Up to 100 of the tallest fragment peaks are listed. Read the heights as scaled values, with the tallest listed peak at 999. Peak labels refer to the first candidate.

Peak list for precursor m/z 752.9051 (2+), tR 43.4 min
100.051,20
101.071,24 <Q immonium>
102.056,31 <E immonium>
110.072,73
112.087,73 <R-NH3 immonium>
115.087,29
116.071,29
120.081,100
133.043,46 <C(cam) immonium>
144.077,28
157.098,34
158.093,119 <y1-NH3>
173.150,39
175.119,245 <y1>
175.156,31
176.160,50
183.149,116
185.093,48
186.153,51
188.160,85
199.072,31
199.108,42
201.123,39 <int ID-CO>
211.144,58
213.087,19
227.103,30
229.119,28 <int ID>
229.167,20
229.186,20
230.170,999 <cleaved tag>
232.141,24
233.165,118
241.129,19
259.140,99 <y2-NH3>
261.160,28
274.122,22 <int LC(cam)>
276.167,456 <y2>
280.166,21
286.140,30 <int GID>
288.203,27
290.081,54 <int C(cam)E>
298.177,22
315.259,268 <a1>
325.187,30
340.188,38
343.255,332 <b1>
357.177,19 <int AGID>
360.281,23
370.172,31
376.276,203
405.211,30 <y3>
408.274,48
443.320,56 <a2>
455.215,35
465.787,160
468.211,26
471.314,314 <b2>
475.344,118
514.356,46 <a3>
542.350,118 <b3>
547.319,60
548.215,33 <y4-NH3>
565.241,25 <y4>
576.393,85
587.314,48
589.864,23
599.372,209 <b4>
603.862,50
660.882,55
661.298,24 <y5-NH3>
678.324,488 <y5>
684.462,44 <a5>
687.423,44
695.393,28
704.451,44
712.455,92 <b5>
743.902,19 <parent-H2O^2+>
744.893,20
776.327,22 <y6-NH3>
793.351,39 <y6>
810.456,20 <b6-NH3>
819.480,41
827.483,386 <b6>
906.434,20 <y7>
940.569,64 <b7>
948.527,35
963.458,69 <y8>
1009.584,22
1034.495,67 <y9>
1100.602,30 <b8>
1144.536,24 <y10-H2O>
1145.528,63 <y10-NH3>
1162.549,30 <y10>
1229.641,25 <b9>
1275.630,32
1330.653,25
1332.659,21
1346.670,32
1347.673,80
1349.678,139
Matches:
1. (tmt)-LQAGIDLC(cam)ETR, probability 99%
PTMs: a TMT 6/10/11-plex tag on the N-terminus and carbamidomethylation on C8
Elemental formula: C60[13C]4H110N17[15N]O21S
Precursor mass error: +2.5 ppm
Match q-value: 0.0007
Protein match: Isoaspartyl peptidase/L-asparaginase (Asrgl1, Q8C0M9)
Taxon: Mus musculus
Residues the ladder does not order: none

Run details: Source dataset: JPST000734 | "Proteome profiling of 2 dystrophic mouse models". Sample organism: Mus musculus. Sample conditions: strain: C57BL/6 background; material: tibialis anterior muscle; health: mixed: healthy and Duchenne muscular dystrophy models; multiplexed genotypes: wild type, mdx, mdx52 (3 mice each); fraction: IEF fraction 39. Proteolytic enzyme: trypsin. Spectra were recorded on Q Exactive using HCD fragmentation.